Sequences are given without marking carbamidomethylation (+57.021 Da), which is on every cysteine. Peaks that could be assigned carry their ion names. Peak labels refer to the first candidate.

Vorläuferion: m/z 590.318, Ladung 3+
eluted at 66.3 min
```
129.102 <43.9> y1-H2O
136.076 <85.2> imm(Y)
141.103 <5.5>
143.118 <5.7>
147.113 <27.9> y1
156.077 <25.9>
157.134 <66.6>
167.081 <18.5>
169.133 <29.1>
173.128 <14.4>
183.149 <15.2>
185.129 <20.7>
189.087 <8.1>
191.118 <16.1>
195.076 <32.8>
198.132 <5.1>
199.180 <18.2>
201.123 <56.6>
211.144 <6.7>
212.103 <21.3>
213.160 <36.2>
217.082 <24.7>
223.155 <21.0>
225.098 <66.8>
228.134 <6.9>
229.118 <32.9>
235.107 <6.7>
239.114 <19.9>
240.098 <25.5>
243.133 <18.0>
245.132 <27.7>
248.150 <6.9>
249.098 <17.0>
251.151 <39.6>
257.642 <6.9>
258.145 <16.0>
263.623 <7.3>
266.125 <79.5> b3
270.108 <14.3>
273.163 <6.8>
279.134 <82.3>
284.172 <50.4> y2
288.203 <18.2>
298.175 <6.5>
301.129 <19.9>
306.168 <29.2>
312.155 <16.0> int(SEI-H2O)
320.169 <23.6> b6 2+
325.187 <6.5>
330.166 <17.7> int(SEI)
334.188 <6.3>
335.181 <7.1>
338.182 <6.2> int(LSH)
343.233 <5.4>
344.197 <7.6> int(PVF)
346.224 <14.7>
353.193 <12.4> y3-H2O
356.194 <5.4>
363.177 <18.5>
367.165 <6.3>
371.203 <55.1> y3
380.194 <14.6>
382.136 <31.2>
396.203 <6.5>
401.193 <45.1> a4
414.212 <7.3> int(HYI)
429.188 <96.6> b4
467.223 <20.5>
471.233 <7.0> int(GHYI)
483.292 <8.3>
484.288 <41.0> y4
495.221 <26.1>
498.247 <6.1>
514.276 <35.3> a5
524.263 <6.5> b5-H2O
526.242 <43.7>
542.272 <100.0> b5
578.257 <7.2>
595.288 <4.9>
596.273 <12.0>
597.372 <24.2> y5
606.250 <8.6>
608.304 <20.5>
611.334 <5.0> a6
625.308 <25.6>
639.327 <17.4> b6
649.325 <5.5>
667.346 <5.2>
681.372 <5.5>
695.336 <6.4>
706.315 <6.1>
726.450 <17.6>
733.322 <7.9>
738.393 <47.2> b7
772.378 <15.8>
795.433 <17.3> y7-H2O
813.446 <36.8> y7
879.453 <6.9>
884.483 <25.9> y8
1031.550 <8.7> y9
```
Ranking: {"AGHYIPVFASEILSHK": 0.99}
Matched intensity: 42%
Measured neutral mass: 1767.932 Da
Cleavage: one end was not made by the enzyme
Stretches of unproven order: A1-H3, S10-E11

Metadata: The sample is from Saccharomyces cerevisiae. Sample conditions: medium: YPD. The protease used was trypsin. Analysis was carried out on Q Exactive HF.